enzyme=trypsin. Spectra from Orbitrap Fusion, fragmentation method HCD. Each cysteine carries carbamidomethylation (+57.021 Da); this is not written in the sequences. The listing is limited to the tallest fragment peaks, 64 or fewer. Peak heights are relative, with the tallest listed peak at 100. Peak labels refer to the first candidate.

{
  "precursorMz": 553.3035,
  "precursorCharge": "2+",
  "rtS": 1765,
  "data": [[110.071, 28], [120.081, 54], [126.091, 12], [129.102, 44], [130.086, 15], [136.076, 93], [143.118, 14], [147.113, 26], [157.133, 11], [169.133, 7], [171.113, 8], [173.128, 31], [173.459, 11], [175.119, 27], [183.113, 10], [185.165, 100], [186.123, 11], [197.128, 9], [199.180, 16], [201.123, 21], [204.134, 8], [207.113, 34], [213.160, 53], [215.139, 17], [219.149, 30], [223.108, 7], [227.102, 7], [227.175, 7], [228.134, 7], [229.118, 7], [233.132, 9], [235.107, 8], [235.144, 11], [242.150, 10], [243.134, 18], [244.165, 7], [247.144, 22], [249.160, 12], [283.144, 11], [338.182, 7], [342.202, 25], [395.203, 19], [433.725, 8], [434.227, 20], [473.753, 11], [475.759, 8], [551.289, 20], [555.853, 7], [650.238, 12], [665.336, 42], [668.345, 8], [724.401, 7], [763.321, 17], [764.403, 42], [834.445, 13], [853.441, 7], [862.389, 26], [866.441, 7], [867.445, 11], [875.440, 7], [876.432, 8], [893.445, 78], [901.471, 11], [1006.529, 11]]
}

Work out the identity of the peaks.
175.119 -> y1 +R, 338.182 -> y2 +Y, 395.203 -> y3 +G, 551.289 -> y5 +GV, 665.336 -> y6 +N, 764.403 -> y7 +V, 893.445 -> y8 +E, 1006.529 -> y9 +L, 213.160 -> b2 +VL, 342.202 -> b3 +E, 875.440 -> y8-H2O, 185.165 -> a2, 201.123 -> internal-EV-CO, 215.139 -> internal-LE-CO, 229.118 -> internal-EV, 243.134 -> internal-LE, 136.076 -> immonium Y

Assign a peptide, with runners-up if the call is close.
- VLEVNGVGYR: 99%

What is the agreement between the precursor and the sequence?
Calc. m/z 553.3037, error -0.3 ppm.

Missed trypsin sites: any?
No.

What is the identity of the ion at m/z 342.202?
The peak at m/z 342.202 comes from b3, that is, the first 3 residues (VLE), charge 1+.

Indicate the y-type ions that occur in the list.
y1, y2, y3, y5, y6, y7, y8 and y9.